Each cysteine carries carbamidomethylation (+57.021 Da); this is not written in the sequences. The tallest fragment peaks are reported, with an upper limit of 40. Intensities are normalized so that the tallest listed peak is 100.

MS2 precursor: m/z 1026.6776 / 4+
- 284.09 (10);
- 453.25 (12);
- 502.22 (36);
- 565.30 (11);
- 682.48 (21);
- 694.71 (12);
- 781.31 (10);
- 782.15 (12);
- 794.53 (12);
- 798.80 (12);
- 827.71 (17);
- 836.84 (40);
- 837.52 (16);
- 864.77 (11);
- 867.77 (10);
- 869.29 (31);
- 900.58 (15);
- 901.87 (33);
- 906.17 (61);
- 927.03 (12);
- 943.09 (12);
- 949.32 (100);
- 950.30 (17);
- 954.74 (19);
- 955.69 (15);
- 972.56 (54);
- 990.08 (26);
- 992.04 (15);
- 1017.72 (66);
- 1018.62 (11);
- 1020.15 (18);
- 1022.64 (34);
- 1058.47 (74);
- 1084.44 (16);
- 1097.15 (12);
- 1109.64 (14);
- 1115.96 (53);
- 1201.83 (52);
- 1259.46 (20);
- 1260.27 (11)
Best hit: RGDFYAAGTPRPASDETREDEADAHEPDDGDEEPDAAE, probability 90%
Molecular formula: C167H243N49O73
Monoisotopic mass: 4102.6809 Da
Intensity explained: 49%
Cleavages seen: 10 of 37
From protein: Uncharacterized protein (TK0001_0789, A0A2N9AJ76)
Location: 136-173
Protein's organism: Methylorubrum extorquens
Ions assigned:
- 284.09 (10) <none>;
- 453.25 (12) <none>;
- 502.22 (36) <y5>;
- 565.30 (11) <none>;
- 682.48 (21) <none>;
- 694.71 (12) <none>;
- 781.31 (10) <b7>;
- 782.15 (12) <b15++>;
- 794.53 (12) <none>;
- 798.80 (12) <y15++ or b22+++>;
- 827.71 (17) <none>;
- 836.84 (40) <b23+++>;
- 837.52 (16) <none>;
- 864.77 (11) <none>;
- 867.77 (10) <none>;
- 869.29 (31) <none>;
- 900.58 (15) <none>;
- 901.87 (33) <none>;
- 906.17 (61) <b25+++>;
- 927.03 (12) <none>;
- 943.09 (12) <none>;
- 949.32 (100) <b26+++>;
- 950.30 (17) <none>;
- 954.74 (19) <none>;
- 955.69 (15) <none>;
- 972.56 (54) <none>;
- 990.08 (26) <none>;
- 992.04 (15) <none>;
- 1017.72 (66) <none>;
- 1018.62 (11) <none>;
- 1020.15 (18) <b28+++>;
- 1022.64 (34) <none>;
- 1058.47 (74) <b29+++>;
- 1084.44 (16) <none>;
- 1097.15 (12) <b20++>;
- 1109.64 (14) <none>;
- 1115.96 (53) <b31+++>;
- 1201.83 (52) <b33+++>;
- 1259.46 (20) <y12>;
- 1260.27 (11) <y12 iso1>

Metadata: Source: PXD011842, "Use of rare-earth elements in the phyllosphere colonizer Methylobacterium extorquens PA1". The analysed material came from Methylorubrum extorquens PA1. Sample conditions: strain: PA1; material: bacterial cells. The digestion used trypsin. These are HCD spectra acquired on Orbitrap Fusion. Expect fragment mass errors of up to 0.5 m/z.